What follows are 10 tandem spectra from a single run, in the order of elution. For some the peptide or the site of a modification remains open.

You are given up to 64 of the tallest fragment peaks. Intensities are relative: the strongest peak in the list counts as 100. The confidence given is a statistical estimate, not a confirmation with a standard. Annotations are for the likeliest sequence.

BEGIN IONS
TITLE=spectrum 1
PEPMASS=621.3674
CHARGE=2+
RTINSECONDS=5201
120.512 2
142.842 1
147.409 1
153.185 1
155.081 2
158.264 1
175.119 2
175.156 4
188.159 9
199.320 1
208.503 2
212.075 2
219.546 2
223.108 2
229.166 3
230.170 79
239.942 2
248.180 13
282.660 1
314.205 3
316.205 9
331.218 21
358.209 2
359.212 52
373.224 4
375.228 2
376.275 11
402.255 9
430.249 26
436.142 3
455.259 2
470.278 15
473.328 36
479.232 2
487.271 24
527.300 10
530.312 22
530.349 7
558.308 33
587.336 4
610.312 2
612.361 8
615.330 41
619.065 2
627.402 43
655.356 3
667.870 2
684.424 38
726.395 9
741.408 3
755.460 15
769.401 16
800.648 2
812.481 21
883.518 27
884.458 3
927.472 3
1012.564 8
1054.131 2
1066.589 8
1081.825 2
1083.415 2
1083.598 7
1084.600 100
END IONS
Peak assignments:
y1 +K(+229.16)	376.275
y2 +P	473.328
y3 +G	530.349
y4 +P	627.402
y4++	314.205
y5 +G	684.424
y6 +A	755.460
y7 +G	812.481
y8 +A	883.518
b1 +(+229.16)-E	359.212
b2 +A	430.249
b3 +G	487.271
b4 +A	558.308
b5 +G	615.330
b7 +PG	769.401
a1	331.218
a2	402.255
a4	530.312
a5	587.336
a7	741.408
p-H2O++	612.361
internal-GP	155.081
tag ion	230.170
Proposed peptides:
1) (+229.16)-EAGAGPGPK(+229.16): 0.99

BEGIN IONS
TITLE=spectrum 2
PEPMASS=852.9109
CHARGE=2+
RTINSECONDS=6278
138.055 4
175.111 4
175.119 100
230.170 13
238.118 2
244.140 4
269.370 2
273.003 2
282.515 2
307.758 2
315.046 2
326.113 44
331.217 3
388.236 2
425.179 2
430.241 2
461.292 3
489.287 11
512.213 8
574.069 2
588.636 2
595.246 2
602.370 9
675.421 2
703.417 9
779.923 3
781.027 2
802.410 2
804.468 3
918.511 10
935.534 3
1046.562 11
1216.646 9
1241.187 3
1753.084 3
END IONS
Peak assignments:
y1 +R	175.119
y2 +C(+47.98)	326.113
y3 +V	425.179
y4 +S	512.213
b1 +(+229.16)-T	331.217
b2 +G	388.236
b3 +T	489.287
b4 +L	602.370
b5 +T	703.417
b6 +T	804.468
b7 +N	918.511
b8 +Q	1046.562
y5-CH4SO	595.246
a3	461.292
a5	675.421
tag ion	230.170
Proposed peptides:
1) (+229.16)-TGTLTTNQM(+15.99)SVC(+47.98)R: 0.90

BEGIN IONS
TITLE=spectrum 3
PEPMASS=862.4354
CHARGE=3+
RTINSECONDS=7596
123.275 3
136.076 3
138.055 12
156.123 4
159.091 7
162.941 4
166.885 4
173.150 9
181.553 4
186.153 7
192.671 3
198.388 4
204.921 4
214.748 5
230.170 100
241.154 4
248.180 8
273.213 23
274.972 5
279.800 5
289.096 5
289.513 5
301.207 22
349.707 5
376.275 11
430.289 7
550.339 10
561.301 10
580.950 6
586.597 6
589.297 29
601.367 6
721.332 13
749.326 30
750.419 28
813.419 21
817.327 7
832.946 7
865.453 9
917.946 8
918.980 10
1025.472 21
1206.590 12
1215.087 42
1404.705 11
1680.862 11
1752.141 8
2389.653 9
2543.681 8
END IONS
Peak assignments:
y1 +K(+229.16)	376.275
y3 +SS	550.339
y5 +AE	750.419
y6 +D	865.453
y7 +C(+57.02)	1025.472
y10++ +WGK(+229.16)	813.419
b1 +(+229.16)-A	301.207
b4 +C(+57.02)GA	589.297
b5 +C(+57.02)	749.326
b12++	917.946
a1	273.213
a4	561.301
a5	721.332
internal-C(+57.02)GA	289.096
internal-WGK(+229.16)	601.367
Imm-W	159.091
tag ion	230.170
Proposed peptides:
1) (+229.16)-AC(+57.02)GAC(+57.02)PLWGK(+229.16)C(+57.02)DAESSK(+229.16) via the M+1 peak: 0.99

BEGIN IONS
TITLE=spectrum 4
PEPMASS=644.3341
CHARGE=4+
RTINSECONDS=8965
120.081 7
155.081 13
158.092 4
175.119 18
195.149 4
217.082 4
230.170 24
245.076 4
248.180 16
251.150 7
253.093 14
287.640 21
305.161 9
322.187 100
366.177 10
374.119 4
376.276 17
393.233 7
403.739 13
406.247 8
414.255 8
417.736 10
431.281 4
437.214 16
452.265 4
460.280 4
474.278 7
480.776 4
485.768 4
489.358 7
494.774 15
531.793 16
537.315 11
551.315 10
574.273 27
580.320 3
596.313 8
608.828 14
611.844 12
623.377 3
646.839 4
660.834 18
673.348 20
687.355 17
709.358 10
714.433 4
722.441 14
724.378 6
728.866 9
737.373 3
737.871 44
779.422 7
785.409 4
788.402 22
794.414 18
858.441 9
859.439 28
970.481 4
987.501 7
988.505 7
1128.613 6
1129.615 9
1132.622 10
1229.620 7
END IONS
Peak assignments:
y1 +R	175.119
y2 +F	322.187
y3 +D	437.214
y4 +H	574.273
y4++	287.640
y5 +L	687.355
y6 +T	788.402
y7 +A	859.439
y8 +Q	987.501
y10 +EL	1229.620
b8++	494.774
b9++ +L	551.315
b10++ +D	608.828
b11++ +E	673.348
b12++ +E	737.871
b13++ +L	794.414
b14++ +Q	858.441
y1-NH3	158.092
y2-NH3	305.161
y8-NH3	970.481
b8-H2O++	485.768
b12-H2O++	728.866
b13-H2O++	785.409
internal-DE-CO	217.082
internal-DE	245.076
internal-HL	251.150
internal-HD	253.093
internal-HLD	366.177
internal-DEE	374.119
Imm-F	120.081
tag ion	230.170
y8 isotope	988.505
Proposed peptides:
1) (+229.16)-GP(+15.99)P(+15.99)GLPAHLDEELQATLHDFR: 0.35
2) (+229.16)-GPP(+15.99)GLP(+15.99)AHLDEELQATLHDFR: 0.35
3) none of these: 0.30
The peaks do not settle the modification site.

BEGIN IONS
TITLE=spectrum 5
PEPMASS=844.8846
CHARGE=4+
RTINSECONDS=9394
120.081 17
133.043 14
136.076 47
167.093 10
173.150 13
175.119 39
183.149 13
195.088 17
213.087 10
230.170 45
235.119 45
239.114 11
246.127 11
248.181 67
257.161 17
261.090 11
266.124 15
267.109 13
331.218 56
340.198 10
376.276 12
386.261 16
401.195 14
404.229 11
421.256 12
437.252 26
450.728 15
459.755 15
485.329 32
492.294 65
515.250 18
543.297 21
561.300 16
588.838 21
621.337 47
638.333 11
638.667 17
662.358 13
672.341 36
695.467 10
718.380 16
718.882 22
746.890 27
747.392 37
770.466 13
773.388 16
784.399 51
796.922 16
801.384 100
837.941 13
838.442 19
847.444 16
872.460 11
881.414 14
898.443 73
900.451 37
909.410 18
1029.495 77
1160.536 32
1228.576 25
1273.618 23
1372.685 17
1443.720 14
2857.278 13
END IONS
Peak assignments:
y1 +R	175.119
y3 +FV	421.256
y4 +A	492.294
y5 +E	621.337
y6 +Y	784.399
y7 +N	898.443
y10 +GC(+57.02)I	1228.576
y2-NH3	257.161
y3-NH3	404.229
y7-NH3	881.414
b3-CH4SO	543.297
b4-CH4SO	672.341
b5-CH4SO	801.384
b6-CH4SO	900.451
b7-CH4SO	1029.495
b8-CH4SO	1160.536
b9-CH4SO	1273.618
b10-CH4SO	1372.685
b11-CH4SO	1443.720
internal-AGH	266.124
Imm-F	120.081
Imm-C(cam)	133.043
Imm-Y	136.076
tag ion	230.170
Proposed peptides:
1) (+229.16)-M(+15.99)TEEEVEMLVAGHEDSNGC(+57.02)INYEAFVR via the M+2 peak: 0.45
2) (+229.16)-MTEEEVEM(+15.99)LVAGHEDSNGC(+57.02)INYEAFVR via the M+2 peak: 0.30
3) (+229.16)-M(+15.99)TEEEVEMLVAGHEDSN(+0.98)GC(+57.02)INYEAFVR via the M+1 peak: 0.20

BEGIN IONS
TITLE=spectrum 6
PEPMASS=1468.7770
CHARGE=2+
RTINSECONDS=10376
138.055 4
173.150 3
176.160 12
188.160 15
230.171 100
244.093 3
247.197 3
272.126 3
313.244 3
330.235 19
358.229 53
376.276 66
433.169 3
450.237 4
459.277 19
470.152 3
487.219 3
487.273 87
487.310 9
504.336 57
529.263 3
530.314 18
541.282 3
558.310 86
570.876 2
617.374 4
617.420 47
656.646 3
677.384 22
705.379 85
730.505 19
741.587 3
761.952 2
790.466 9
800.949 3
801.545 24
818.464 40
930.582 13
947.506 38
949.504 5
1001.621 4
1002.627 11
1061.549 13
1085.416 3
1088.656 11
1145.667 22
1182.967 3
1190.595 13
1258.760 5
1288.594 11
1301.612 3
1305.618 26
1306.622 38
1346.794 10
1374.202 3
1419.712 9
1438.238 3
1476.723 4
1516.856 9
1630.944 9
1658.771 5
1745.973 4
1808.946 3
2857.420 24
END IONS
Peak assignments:
y1 +K(+229.16)	376.276
y2 +Q	504.336
y3 +L	617.420
y4 +L	730.505
y5 +A	801.545
y6 +E	930.582
y7 +A	1001.621
y8 +S	1088.656
y9 +G	1145.667
y10 +L	1258.760
y13 +GNS	1516.856
b1 +(+229.16)-Q	358.229
b2 +E	487.273
b3 +A	558.310
b4 +F	705.379
b5 +L	818.464
b6 +E	947.506
b7 +N	1061.549
b8 +E	1190.595
b9 +D	1305.618
y2-NH3	487.310
b3-NH3	541.282
b9-NH3	1288.594
a1	330.235
a2	459.277
a3	530.314
a4	677.384
a5	790.466
internal-EN	244.093
internal-AEA	272.126
tag ion	230.171
y7 isotope	1002.627
b9 isotope	1306.622
Proposed peptides:
1) (+229.16)-QEAFLENEDLGNSLGSAEALLQK(+229.16) via the M+2 peak: 0.99

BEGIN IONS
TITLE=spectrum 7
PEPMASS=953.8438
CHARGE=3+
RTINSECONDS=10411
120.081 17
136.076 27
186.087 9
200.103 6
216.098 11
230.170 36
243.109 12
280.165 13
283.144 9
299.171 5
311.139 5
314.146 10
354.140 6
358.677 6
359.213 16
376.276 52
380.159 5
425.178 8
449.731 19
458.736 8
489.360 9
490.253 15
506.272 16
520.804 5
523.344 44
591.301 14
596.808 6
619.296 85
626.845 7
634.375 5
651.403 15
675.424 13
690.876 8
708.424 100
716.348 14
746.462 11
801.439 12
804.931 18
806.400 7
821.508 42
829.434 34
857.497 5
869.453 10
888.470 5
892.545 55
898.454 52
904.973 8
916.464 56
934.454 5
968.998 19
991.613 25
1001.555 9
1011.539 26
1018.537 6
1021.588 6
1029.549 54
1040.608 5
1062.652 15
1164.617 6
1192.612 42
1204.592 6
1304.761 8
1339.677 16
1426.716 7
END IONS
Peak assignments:
y1 +K(+229.16)	376.276
y2 +F	523.344
y3 +Q	651.403
y4 +G	708.424
y5 +I	821.508
y6 +A	892.545
y7 +V	991.613
y8 +A	1062.652
y11 +GGQ	1304.761
b1 +(+229.16)-E	359.213
b2 +M	490.253
b3 +E	619.296
b4 +P	716.348
b5 +I	829.434
b6 +S	916.464
b7 +I	1029.549
b8 +Y	1192.612
b9 +F	1339.677
b10 +S	1426.716
y3-NH3	634.375
b6-H2O	898.454
b7-H2O	1011.539
a3	591.301
a5	801.439
a6	888.470
a7	1001.555
a8	1164.617
internal-QG	186.087
internal-QA	200.103
internal-SQ	216.098
internal-QGG	243.109
internal-YF-CO	283.144
internal-QAV	299.171
internal-YF	311.139
internal-GGQA	314.146
Imm-F	120.081
Imm-Y	136.076
tag ion	230.170
Proposed peptides:
1) (+229.16)-EMEPISIYFSQGGQAVAIGQFK(+229.16) via the M+1 peak: 0.99

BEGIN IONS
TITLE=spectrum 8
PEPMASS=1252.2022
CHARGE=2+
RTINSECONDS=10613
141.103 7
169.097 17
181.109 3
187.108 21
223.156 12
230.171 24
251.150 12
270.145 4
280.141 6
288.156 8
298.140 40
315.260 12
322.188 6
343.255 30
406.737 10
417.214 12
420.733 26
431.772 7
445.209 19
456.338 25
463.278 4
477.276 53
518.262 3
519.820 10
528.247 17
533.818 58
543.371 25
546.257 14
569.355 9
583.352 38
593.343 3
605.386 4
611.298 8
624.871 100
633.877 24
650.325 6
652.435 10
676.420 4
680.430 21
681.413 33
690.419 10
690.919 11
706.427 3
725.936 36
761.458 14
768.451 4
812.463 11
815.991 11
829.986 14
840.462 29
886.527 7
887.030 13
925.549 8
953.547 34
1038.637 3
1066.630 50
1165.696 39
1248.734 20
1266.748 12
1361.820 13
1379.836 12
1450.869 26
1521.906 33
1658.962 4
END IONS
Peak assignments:
y2 +PA	187.108
y3 +T	288.156
b1 +(+229.16)-L	343.255
b2 +L	456.338
b3 +S	543.371
b4 +H	680.430
b5 +C(+57.02)	840.462
b6 +L	953.547
b7 +L	1066.630
b8 +V	1165.696
b9 +T	1266.748
b10 +L	1379.836
b10++	690.419
b11 +A	1450.869
b11++	725.936
b12 +A	1521.906
b12++	761.458
b13 +H	1658.962
b13++	829.986
b14++ +L	886.527
y2-H2O	169.097
y3-H2O	270.145
y4-H2O	417.214
y5-H2O	546.257
y10-H2O++	518.262
b9-H2O	1248.734
b10-H2O	1361.820
b10-H2O++	681.413
a1	315.260
a4	652.435
a5	812.463
a6	925.549
a7	1038.637
internal-HL-CO	223.156
internal-HL	251.150
internal-AAH	280.141
internal-PAE	298.140
internal-AHL	322.188
internal-PAEF	445.209
tag ion	230.171
b10++ isotope	690.919
b14++ isotope	887.030
Proposed peptides:
1) (+229.16)-LLSHC(+57.02)LLVTLAAHLPAEFTPA: 0.99

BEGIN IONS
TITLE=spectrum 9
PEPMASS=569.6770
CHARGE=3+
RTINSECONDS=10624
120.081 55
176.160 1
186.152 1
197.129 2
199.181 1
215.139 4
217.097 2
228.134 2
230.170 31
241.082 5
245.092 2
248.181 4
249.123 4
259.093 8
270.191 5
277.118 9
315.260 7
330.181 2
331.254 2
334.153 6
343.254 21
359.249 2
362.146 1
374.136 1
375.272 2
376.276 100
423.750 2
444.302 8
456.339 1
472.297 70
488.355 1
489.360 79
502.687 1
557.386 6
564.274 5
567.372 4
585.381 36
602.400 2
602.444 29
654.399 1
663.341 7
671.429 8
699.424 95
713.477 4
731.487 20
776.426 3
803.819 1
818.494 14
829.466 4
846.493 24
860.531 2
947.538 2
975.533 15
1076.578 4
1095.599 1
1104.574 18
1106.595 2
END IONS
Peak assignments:
y1 +K(+229.16)	376.276
y2 +L	489.360
y3 +L	602.444
y4 +E	731.487
y5 +E	860.531
b1 +(+229.16)-L	343.254
b2 +E	472.297
b3 +I	585.381
b4 +N	699.424
b5 +F	846.493
b6 +E	975.533
b7 +E	1104.574
y1-NH3	359.249
y4-H2O	713.477
b3-H2O	567.372
b5-NH3	829.466
a1	315.260
a2	444.302
a3	557.386
a4	671.429
a5	818.494
a6	947.538
a7	1076.578
internal-IN	228.134
internal-EE-H2O	241.082
internal-FE-CO	249.123
internal-EE	259.093
internal-FE	277.118
Imm-F	120.081
tag ion	230.170
Proposed peptides:
1) (+229.16)-LEINFEELLK(+229.16) via the M+1 peak: 0.99

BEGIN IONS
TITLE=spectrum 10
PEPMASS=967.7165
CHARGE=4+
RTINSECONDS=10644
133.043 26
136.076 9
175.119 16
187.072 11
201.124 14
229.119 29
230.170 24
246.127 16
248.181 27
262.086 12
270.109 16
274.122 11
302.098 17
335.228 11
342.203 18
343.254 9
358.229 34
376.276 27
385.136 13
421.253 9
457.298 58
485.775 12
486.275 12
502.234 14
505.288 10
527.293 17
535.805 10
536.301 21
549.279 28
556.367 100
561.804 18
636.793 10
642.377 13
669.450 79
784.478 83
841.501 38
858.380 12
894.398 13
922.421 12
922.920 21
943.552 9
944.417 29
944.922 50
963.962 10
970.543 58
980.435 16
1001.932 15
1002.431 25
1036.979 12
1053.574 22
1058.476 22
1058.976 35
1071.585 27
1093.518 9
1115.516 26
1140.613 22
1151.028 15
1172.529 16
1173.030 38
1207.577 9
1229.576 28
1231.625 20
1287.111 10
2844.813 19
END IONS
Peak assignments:
y1 +R	175.119
b1 +(+229.16)-Q	358.229
b2 +V	457.298
b3 +V	556.367
b4 +I	669.450
b5 +D	784.478
b6 +G	841.501
b7 +E	970.543
b8 +T	1071.585
b9 +C(+57.02)	1231.625
y4-CH4SO	549.279
b8-H2O	1053.574
internal-DGE	302.098
internal-LLD	342.203
internal-C(+57.02)LLD	502.234
Imm-C(cam)	133.043
Imm-Y	136.076
tag ion	230.170
Proposed peptides:
1) (+229.16)-QVVIDGETC(+57.02)LLDILDTAGQEEYSAMRDQYM(+15.99)R via the M+3 peak: 0.55
2) (+229.16)-QVVIDGETC(+57.02)LLDILDTAGQEEYSAM(+15.99)RDQYMR via the M+3 peak: 0.30
The peaks do not settle the modification site.

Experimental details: The specimen is from Homo sapiens. Recorded for this sample: material: lung tissue; clinical group: never-smoker lung adenocarcinoma without EGFR or ALK alteration; extract: tryptic peptides, high-pH reversed-phase fraction, global proteome; fraction: 7. Digestion enzyme: trypsin. Spectra from Q Exactive, fragmentation method HCD.